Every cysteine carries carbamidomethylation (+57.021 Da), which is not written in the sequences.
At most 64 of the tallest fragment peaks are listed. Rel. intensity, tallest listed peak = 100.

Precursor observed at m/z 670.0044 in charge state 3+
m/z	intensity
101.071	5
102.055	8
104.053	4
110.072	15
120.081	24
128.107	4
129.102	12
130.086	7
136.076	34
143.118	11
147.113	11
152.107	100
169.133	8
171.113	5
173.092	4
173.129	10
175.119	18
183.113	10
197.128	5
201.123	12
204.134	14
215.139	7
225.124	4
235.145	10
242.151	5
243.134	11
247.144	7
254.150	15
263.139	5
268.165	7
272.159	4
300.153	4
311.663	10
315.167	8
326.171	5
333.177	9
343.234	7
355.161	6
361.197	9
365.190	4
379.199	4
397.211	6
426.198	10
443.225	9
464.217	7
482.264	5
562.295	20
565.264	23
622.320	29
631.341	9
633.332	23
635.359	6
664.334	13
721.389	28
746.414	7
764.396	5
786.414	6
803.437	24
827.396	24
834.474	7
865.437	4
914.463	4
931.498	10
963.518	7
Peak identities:
y1: 147.113
y2: 204.134
y3: 333.177
y4: 464.217
y5: 565.264
y6: 664.334
y7: 827.396
b2: 201.123
b3: 272.159
y1-H2O: 129.102
y1-NH3: 130.086
y3-H2O: 315.167
b2-H2O: 183.113
b3-H2O: 254.150
b5-H2O: 482.264
a2: 173.129
int AVE: 300.153
int EAK(cr)-H2O: 379.199
int EAK(cr): 397.211
immonium E: 102.055
immonium M: 104.053
immonium Y: 136.076
Top candidate: VTAVEAK(cr)EDGIYVTMEGK
Estimated probability: 99%
Elemental formula: C88H142N20O31S
Cleavages seen: 9 of 17
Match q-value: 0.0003
Protein: Dihydrolipoyl dehydrogenase (lpdA, P0A9P2)
Taxon: Escherichia coli
Measured neutral mass: 2006.991 Da

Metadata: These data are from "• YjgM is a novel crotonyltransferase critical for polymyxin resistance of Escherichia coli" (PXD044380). Source organism: Escherichia coli. Protease used: trypsin. Recorded with HCD fragmentation (instrument: Q Exactive).